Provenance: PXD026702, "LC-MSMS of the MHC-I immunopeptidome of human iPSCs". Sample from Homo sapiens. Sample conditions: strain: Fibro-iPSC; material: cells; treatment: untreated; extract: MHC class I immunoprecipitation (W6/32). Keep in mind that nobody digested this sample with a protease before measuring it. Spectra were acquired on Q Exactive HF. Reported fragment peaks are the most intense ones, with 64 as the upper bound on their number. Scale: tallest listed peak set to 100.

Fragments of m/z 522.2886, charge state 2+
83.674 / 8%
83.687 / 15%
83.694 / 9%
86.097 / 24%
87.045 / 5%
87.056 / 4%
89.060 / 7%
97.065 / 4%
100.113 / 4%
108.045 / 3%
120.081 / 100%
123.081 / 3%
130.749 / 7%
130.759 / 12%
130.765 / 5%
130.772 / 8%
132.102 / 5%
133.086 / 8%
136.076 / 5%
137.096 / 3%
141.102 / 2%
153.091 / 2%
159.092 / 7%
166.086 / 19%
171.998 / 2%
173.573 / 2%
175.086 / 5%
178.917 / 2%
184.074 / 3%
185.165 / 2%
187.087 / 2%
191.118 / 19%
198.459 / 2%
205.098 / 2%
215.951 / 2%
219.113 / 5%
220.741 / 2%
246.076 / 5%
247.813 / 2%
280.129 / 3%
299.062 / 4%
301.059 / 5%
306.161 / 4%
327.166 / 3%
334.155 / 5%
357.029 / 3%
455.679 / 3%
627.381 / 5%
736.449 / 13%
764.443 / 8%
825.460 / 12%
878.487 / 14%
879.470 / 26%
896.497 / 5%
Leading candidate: FALRYLNF, 90%
Matched intensity: 59%
Protein match: Proliferating cell nuclear antigen (PCNA, P12004)
Protein positions: 207-214
Observed mass: 1042.563 Da
Matched peaks: 166.086 -> y1; 280.129 -> y2; 825.460 -> y6; 896.497 -> y7; 219.113 -> b2; 764.443 -> b6; 878.487 -> b7; 879.470 -> y7-NH3; 191.118 -> a2; 736.449 -> a6; 86.097 -> L/I immonium; 87.056 -> N immonium; 120.081 -> F immonium; 136.076 -> Y immonium